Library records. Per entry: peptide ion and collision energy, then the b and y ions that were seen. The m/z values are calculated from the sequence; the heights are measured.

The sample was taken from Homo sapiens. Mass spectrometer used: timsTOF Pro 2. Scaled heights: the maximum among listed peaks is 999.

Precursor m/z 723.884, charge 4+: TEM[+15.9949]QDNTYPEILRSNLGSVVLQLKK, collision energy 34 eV
275.21 / 779 [y2]
414.29 / 723 [y7^2]
516.35 / 687 [y4]
621.22 / 546 [b5]
629.43 / 538 [y5]
728.50 / 687 [y6]
777.99 / 510 [y14^2]
834.53 / 723 [y15^2]
836.31 / 446 [b7]
899.05 / 694 [y16^2]
914.60 / 680 [y8]
947.58 / 779 [y17^2]
999.37 / 446 [b8]
1079.63 / 999 [y19^2]
1136.65 / 666 [y20^2]
1194.17 / 673 [y21^2]

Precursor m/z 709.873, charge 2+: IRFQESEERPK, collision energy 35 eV
417.26 / 999 [b3]
529.31 / 510 [y4]
545.32 / 468 [b4]
674.36 / 453 [b5]
745.38 / 716 [y6]
890.44 / 794 [b7]
1149.55 / 652 [y9]

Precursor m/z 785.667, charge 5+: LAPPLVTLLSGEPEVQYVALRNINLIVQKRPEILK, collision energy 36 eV
492.32 / 320 [b5]
555.85 / 307 [y9^2]
591.39 / 999 [b6]
692.43 / 487 [b7]
805.52 / 717 [b8]
918.60 / 444 [b9]
1005.63 / 201 [b10]
1009.63 / 47 [y17^2]
1011.63 / 286 [y8]
1059.17 / 230 [y18^2]
1110.70 / 141 [y9]
1140.70 / 320 [y19^2]
1181.16 / 431 [b22^2]
1191.70 / 333 [b12]
1204.73 / 440 [y20^2]
1318.78 / 128 [y22^2]
1336.87 / 290 [y11]
1367.31 / 410 [y23^2]

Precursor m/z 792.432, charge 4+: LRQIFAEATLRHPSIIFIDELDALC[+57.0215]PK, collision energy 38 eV
244.17 / 197 [y2]
404.20 / 600 [y3]
511.34 / 239 [b4]
517.28 / 452 [y4]
572.33 / 462 [b10^2]
588.32 / 999 [y5]
650.38 / 728 [b11^2]
703.34 / 372 [y6]
717.37 / 526 [y12^2]
718.91 / 420 [b12^2]
729.44 / 569 [b6]
767.44 / 500 [b13^2]
810.95 / 234 [b14^2]
816.43 / 627 [y7]
817.43 / 510 [y14^2]
858.48 / 569 [b7]
867.49 / 632 [b15^2]
924.04 / 430 [b16^2]
929.52 / 425 [b8]
934.48 / 744 [y16^2]
945.47 / 367 [y8]
997.57 / 521 [b17^2]
1012.54 / 638 [y17^2]
1054.11 / 521 [b18^2]
1060.50 / 356 [y9]
1111.63 / 324 [b19^2]
1143.65 / 48 [b10]
1173.58 / 430 [y10]
1176.15 / 516 [b20^2]
1255.16 / 351 [y22^2]
1320.65 / 356 [y11]

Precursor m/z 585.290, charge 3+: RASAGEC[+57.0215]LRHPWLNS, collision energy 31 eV
315.18 / 253 [b3]
377.19 / 401 [y6^2]
423.20 / 261 [b8^2]
443.24 / 132 [b5]
501.25 / 450 [b9^2]
569.78 / 679 [b10^2]
572.28 / 191 [b6]
591.80 / 248 [y9^2]
616.31 / 334 [y5]
618.31 / 662 [b11^2]
656.32 / 24 [y10^2]
711.35 / 999 [b12^2]
720.35 / 145 [y12^2]
763.86 / 186 [y13^2]
767.89 / 714 [b13^2]
799.38 / 221 [y14^2]
824.91 / 310 [b14^2]
909.47 / 215 [y7]
1001.49 / 283 [b9]

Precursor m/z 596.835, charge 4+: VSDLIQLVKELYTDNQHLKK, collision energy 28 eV
302.13 / 927 [b3]
384.23 / 762 [y6^2]
525.35 / 618 [y4]
573.80 / 165 [y9^2]
630.34 / 999 [y10^2]
769.45 / 747 [b7]
864.99 / 712 [y14^2]
929.02 / 726 [y15^2]
983.53 / 668 [y8]
985.56 / 618 [y16^2]
1099.61 / 604 [y18^2]
1259.67 / 402 [y10]

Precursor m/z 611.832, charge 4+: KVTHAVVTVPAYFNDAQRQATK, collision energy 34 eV
248.16 / 306 [y2]
318.70 / 234 [b6^2]
319.20 / 195 [y3]
368.23 / 344 [b7^2]
418.75 / 300 [b8^2]
466.28 / 216 [b4]
468.29 / 252 [b9^2]
516.27 / 485 [y9^2]
537.31 / 195 [b5]
589.80 / 408 [y10^2]
636.38 / 187 [b6]
671.33 / 568 [y11^2]
706.85 / 375 [y12^2]
707.40 / 144 [b13^2]
735.45 / 154 [b7]
755.38 / 999 [y13^2]
802.45 / 54 [y7]
804.91 / 388 [y14^2]
836.50 / 154 [b8]
855.43 / 193 [y15^2]
904.97 / 282 [y16^2]
917.48 / 98 [y8]
921.48 / 141 [b17^2]
935.57 / 229 [b9]
1031.52 / 180 [y9]
1103.66 / 175 [b11]
1178.59 / 146 [y10]
1341.65 / 180 [y11]

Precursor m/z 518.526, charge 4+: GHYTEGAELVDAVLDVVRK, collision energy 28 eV
303.21 / 448 [y2]
358.15 / 433 [b3]
365.23 / 659 [y6^2]
414.77 / 817 [y7^2]
450.29 / 782 [y8^2]
459.20 / 551 [b4]
501.35 / 512 [y4]
507.80 / 600 [y9^2]
557.33 / 999 [y10^2]
586.76 / 758 [b11^2]
613.88 / 44 [y11^2]
616.38 / 532 [y5]
678.40 / 413 [y12^2]
716.30 / 271 [b7]
729.46 / 615 [y6]
828.53 / 310 [y7]
845.34 / 659 [b8]
899.57 / 44 [y8]
958.43 / 236 [b9]
1014.59 / 379 [y9]

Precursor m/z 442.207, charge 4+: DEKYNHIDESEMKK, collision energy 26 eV
245.08 / 579 [b2]
275.21 / 751 [y2]
394.17 / 999 [b6^2]
406.25 / 538 [y3]
433.70 / 768 [y7^2]
490.24 / 893 [y8^2]
508.23 / 703 [b8^2]
535.29 / 384 [y4]
558.77 / 828 [y9^2]
572.75 / 662 [b9^2]
615.79 / 680 [y10^2]
622.32 / 508 [y5]
650.28 / 207 [b5]
751.37 / 467 [y6]
787.34 / 550 [b6]
866.39 / 420 [y7]
979.48 / 355 [y8]